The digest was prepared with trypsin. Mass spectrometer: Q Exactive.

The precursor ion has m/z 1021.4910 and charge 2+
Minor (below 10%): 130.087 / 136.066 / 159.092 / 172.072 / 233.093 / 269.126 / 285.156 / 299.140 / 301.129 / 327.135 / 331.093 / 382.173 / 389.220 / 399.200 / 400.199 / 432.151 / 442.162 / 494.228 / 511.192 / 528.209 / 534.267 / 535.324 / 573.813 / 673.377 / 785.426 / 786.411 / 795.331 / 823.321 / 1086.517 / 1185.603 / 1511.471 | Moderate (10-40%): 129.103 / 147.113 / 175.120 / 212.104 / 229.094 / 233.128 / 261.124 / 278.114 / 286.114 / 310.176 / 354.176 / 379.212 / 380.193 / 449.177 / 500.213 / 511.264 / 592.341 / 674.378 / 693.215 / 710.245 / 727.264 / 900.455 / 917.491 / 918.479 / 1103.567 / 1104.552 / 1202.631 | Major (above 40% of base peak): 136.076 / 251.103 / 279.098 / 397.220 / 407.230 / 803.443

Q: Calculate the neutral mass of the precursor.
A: A neutral mass of 2040.967 Da follows from (m/z − 1.00728) × 2.

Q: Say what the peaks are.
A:
y1-H2O 129.103
y1-NH3 130.087
imm(Y) 136.076
y1 147.113
imm(W) 159.092
int NG 172.072
int NP 212.104
int NN 229.094
int PY-CO 233.128
a2 251.103
int PY 261.124
int PNG 269.126
int YN 278.114
b2 279.098
int NGI 285.156
int NNG 286.114
int YY-CO 299.140
int WN 301.129
y2 310.176
int YY 327.135
y3-H2O 389.220
int PNGK 397.220
int NNGI 399.200
int VWN 400.199
y3 407.230
b3 442.162
int YNNG 449.177
y4 535.324
y5 592.341
b6-NH3 710.245
b6 727.264
y7-NH3 786.411
y7 803.443
b7-NH3 823.321
y8-NH3 900.455
y8 917.491
y9 1103.567
y10-NH3 1185.603
y10 1202.631

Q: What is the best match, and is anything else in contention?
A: DYYNNGIVWNPNGKPYK (99%)